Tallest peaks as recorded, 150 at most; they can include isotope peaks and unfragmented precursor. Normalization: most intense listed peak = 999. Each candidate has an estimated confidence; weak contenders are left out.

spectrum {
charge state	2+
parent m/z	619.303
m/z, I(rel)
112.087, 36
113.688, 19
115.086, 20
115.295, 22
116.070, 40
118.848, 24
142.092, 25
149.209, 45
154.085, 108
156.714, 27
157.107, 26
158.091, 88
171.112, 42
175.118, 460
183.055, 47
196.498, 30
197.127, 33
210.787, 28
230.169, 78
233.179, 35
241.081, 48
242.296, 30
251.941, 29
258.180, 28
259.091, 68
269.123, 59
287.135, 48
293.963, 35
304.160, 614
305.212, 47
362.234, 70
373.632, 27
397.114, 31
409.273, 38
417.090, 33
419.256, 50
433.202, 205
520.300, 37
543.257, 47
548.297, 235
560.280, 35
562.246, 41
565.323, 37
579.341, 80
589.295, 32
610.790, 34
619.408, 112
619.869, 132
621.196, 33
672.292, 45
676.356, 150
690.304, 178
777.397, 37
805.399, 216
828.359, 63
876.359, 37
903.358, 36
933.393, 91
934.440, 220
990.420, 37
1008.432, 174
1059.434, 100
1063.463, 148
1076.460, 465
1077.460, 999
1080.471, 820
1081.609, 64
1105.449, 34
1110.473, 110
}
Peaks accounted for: y1 +R (175.12), y2 +E (304.16), y3 +E (433.20), y4 +E (562.25), y5 +Q (690.30), y7 +GE (876.36), b1 +[TMTpro]-G (362.23), b2 +G (419.26), b3 +E (548.30), b4 +Q (676.36), b5 +E (805.40), b6 +E (934.44), y1-H2O (157.11), y1-NH3 (158.09), y2-NH3 (287.14), y5-H2O (672.29), a3 (520.30), precursor-NH3^2 (610.79), imm(R-NH3) (112.09), intact tag (305.21)
First choice: [TMTpro]-GGEQEEER [confident]
Mods: a TMTpro tag on the N-terminus
Chemical formula: C43[13C]7H81N13[15N]2O21
Matched intensity: 37%
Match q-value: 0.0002
Protein: Nuclear migration protein nudC (Nudc, O35685)
Residues: 2-9
Organism: Mus musculus
Order taken from the database: none

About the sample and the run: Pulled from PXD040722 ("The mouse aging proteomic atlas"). Sample: Mus musculus. For digestion, trypsin was used. Acquisition was done on Orbitrap Fusion Lumos.